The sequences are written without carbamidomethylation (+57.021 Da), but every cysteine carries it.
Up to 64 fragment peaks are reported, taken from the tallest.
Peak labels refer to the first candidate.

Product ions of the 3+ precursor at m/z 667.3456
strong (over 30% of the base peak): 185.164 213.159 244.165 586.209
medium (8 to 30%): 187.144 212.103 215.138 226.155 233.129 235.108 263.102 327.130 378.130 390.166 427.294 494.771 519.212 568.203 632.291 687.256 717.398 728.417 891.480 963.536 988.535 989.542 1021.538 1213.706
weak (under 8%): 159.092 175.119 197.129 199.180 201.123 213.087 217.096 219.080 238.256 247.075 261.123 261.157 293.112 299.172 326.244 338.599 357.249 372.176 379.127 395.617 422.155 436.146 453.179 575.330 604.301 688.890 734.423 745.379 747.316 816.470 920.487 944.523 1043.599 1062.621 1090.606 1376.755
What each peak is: a2 185.16 | b2 213.16 | y2-18 226.16 | y2 244.17 | b3 326.24 | internal-PND 327.13 | y3 357.25 | internal-EEL 372.18 | internal-PYE 390.17 | internal-YEE 422.16 | b4 427.29 | y8^2 494.77 | internal-PYEE 519.21 | internal-PNDGSD 586.21 | internal-PYEEL 632.29 | y6 728.42 | internal-PYEELI 745.38 | y7 891.48 | y8 988.54 | y8 13C 989.54
Top hit: LVITPNDGSDPYEELIPK [90%]
Formula: C90H142N20O31; Calculated monoisotopic mass: 1999.0150 Da; Error: -0.0 ppm; Share of listed intensity explained: 56%; Bond coverage: 8 of 17; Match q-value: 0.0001; Source protein: DNA-directed RNA polymerase subunit beta' (rpoC, Q9HWC9); Protein positions: 1175-1192; Organism: Pseudomonas aeruginosa
Probably co-isolated: FDDMLYAVVARPPVYGGK, charge 3, m/z 666.68; its peaks: y3 261.16 | b2 263.10 | b3 378.13 | y10 1043.60 | y12 1213.71

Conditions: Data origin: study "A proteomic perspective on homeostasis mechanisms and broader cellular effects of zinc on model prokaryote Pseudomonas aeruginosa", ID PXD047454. Source organism: Pseudomonas aeruginosa PAO1. Recorded for this sample: material: cells; medium: M9 minimal medium; time: 16 h (mid-log phase). The peptides result from digestion with trypsin. Instrument for these spectra: Q Exactive.